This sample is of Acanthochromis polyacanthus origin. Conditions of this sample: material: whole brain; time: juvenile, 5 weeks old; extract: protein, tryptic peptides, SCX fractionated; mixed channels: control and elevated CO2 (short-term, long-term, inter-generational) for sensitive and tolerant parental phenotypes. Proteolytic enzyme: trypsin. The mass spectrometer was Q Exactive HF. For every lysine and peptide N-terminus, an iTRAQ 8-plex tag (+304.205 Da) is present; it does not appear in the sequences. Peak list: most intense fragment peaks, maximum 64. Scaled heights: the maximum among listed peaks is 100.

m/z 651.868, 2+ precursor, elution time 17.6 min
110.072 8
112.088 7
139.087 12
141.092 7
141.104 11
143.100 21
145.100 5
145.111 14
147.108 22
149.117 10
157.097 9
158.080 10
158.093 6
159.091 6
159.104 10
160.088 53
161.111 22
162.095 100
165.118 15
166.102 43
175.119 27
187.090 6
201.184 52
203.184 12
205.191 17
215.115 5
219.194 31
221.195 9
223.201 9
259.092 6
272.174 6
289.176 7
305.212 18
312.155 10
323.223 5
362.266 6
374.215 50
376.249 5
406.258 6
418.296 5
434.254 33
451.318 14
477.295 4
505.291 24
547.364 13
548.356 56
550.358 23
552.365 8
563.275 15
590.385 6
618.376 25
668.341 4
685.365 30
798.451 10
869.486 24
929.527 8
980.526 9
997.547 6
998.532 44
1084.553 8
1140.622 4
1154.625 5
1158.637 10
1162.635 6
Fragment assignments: y1 +R at 175.119, y4 +AAG at 374.215, y7 +PVD at 685.365, y8 +L at 798.451, y9 +A at 869.486, b1 +E at 434.254, b2 +A at 505.291, b3 +L at 618.376, b6 +PVD at 929.527, y1-17 at 158.093, y2-17 at 215.115, y7-17 at 668.341, a1 at 406.258, a2 at 477.295, a3 at 590.385, int PVD at 312.155, immonium R-17 at 112.088, cleaved tag at 305.212
Call: EALPVDAAGR - 0.99
Modifications: only the fixed ones
Formula: C49[13C]7H95N16[15N]O18
Monoisotopic mass: 1301.7246 Da
Explained intensity: 28%
Bonds covered: 5 of 9
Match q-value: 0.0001
Observed mass: 1301.721 Da